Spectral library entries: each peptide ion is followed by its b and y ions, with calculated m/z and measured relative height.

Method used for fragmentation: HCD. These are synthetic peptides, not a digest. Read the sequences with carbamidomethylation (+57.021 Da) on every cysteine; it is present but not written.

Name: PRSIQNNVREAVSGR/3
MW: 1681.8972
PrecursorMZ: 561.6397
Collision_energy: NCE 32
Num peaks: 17
175.119 272 y1
254.161 272 b2
319.172 91 y3
405.714 182 b7(2+)
418.241 91 y4
489.278 272 y5
533.299 182 b9(2+)
597.821 91 b10(2+)
615.321 182 y11(2+)
618.321 272 y6
633.339 182 b11(2+)
671.863 182 y12(2+)
682.873 272 b12(2+)
715.379 999 y13(2+)
726.389 182 b13(2+)
754.900 272 b14(2+)
810.422 91 b7

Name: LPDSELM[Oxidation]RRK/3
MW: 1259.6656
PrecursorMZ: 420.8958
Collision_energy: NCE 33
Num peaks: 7
147.113 30 y1
211.144 45 b2
303.214 30 y2
360.221 61 y5(2+)
468.258 605 y7(2+)
525.772 878 y8(2+)
574.298 999 y9(2+)

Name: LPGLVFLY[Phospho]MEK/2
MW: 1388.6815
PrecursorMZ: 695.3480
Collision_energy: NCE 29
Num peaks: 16
147.113 90 y1
211.144 30 b2
268.166 220 b3
381.250 90 b4
407.196 20 y3
480.318 60 b5
627.386 30 b6
638.806 999 y10(2+)
650.226 110 y4
763.310 100 y5
910.378 480 y6
1009.446 340 y7
1122.531 60 y8
1179.552 320 y9
1243.583 20 b10
1276.605 80 y10

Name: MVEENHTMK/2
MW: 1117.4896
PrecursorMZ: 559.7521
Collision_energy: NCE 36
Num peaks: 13
147.113 220 y1
231.116 430 b2
278.153 70 y2
360.159 40 b3
379.201 210 y3
444.698 50 y7(2+)
494.232 70 y8(2+)
516.260 220 y4
630.303 230 y5
759.345 290 y6
841.351 70 b7
888.388 999 y7
987.456 320 y8